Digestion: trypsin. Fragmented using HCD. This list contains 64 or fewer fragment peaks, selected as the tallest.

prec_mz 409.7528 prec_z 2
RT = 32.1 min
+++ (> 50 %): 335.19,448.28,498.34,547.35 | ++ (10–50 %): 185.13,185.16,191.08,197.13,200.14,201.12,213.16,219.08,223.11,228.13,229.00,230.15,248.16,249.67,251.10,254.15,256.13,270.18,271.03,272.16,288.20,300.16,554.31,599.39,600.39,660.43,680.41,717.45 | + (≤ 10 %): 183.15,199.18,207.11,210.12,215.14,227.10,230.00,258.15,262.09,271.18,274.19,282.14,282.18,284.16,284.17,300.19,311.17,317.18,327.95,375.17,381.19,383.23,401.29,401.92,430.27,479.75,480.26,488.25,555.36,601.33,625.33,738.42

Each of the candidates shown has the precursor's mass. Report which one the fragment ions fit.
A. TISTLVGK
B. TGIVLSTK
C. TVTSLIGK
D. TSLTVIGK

B, that is, TGIVLSTK. Per candidate, the matched b and y ions number 2 for A, 7 for B, 2 for C and 1 for D.

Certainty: 0.99
Annotation:
230.15 → y2-H2O
248.16 → y2
254.15 → b3-H2O
270.18 → int GIV
272.16 → b3
282.18 → int VLS-H2O
300.19 → int VLS
317.18 → y3-H2O
335.19 → y3
430.27 → y4-H2O
448.28 → y4
547.35 → y5
660.43 → y6
717.45 → y7